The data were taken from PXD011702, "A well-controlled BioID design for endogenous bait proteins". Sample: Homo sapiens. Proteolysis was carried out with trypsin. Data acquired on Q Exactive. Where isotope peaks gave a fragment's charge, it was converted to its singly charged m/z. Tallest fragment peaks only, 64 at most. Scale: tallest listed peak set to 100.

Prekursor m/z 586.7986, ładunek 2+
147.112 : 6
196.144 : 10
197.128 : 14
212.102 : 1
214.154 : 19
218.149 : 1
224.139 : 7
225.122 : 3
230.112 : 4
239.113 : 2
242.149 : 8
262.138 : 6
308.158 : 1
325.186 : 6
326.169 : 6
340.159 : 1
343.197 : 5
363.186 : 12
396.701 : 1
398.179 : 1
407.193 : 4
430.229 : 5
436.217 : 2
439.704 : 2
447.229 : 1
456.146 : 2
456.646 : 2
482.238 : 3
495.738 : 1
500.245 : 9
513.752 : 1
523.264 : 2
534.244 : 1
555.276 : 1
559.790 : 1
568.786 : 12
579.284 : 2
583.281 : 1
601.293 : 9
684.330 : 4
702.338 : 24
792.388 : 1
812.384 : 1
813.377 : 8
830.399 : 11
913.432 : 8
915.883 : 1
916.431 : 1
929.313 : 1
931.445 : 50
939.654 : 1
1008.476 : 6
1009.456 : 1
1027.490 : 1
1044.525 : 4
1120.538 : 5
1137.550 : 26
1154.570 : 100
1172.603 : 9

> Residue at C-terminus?
Lysine [K].

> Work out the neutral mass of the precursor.
1171.583 Da, the result of (m/z minus 1.00728) times 2.

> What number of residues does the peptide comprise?
Number of residues: 10.

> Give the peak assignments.
147.112 is y1, 212.102 is TQ-H2O internal, 214.154 is a2, 224.139 is b2-H2O, 225.122 is b2-NH3, 230.112 is TQ internal, 239.113 is TH internal, 242.149 is b2, 262.138 is y2, 325.186 is b3-H2O, 326.169 is b3-NH3, 340.159 is TTH internal, 343.197 is b3, 363.186 is y3, 396.701 is b7-H2O++, 407.193 is y7-NH3++, 447.229 is b8-H2O++, 482.238 is y4-H2O, 500.245 is y4, 555.276 is b5-NH3, 583.281 is y5-H2O, 601.293 is y5, 684.330 is y6-H2O, 702.338 is y6, 812.384 is y7-H2O, 813.377 is y7-NH3, 830.399 is y7, 913.432 is y8-H2O, 931.445 is y8, 1008.476 is b9-H2O, 1009.456 is b9-NH3, 1044.525 is y9

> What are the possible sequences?
QLTQTTHTDK (0.99)

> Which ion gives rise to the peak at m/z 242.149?
It is b2 at m/z 242.149: the first 2 residues (QL), charge 1+.

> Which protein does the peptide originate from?
Proliferation marker protein Ki-67 (MKI67, P46013), residues 2139 to 2148.

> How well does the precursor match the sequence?
Theoretical m/z = 586.7989, thus error = -0.6 ppm.

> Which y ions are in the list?
y1, y2, y3, y4, y5, y6, y7, y8 and y9.